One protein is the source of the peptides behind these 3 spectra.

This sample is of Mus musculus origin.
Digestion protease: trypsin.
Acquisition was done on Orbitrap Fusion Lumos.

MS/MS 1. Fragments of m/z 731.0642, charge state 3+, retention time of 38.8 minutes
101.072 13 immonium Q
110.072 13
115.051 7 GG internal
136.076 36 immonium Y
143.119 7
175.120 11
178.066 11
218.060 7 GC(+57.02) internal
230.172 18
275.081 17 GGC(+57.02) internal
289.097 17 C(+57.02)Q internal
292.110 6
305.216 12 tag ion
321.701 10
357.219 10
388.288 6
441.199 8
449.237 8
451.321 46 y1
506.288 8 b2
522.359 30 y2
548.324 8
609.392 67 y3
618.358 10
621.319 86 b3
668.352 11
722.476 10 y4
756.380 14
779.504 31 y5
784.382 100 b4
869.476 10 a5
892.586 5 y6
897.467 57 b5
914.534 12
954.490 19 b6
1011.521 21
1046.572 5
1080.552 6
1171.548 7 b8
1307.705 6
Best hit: (+304.21)-SNDYIGGC(+57.02)QLGISAK(+304.21)
Estimated confidence: 0.99

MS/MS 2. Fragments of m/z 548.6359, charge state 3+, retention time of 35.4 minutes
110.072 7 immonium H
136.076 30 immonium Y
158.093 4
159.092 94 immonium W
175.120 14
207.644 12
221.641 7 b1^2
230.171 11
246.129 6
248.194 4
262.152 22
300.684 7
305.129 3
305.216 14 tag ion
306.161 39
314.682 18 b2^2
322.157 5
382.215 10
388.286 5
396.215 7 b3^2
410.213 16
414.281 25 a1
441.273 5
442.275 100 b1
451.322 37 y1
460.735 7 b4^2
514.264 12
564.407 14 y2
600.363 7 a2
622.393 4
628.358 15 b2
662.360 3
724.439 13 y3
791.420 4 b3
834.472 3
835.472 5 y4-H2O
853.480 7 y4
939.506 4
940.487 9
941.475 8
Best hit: (+304.21)-HWYEC(+57.02)LK(+304.21)
Estimated confidence: 0.99

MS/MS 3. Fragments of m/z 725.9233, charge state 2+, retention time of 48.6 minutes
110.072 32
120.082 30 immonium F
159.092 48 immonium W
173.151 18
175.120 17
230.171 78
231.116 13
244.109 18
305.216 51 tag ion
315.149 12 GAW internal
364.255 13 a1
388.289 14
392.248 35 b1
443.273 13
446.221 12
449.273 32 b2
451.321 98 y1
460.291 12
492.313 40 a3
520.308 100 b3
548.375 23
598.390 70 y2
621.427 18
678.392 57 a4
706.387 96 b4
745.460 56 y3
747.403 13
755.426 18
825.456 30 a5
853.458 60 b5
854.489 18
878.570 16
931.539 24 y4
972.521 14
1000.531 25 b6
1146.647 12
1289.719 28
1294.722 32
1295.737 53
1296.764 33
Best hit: (+304.21)-SGAWFFK(+304.21)
Estimated confidence: 0.99

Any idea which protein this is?
Rabphilin-3A (Rph3a, P47708).

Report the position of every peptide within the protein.
SGAWFFK (150-156), SNDYIGGCQLGISAK (634-648), HWYECLK (654-660).

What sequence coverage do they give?
The covered part amounts to 29 of 681 residues (4%).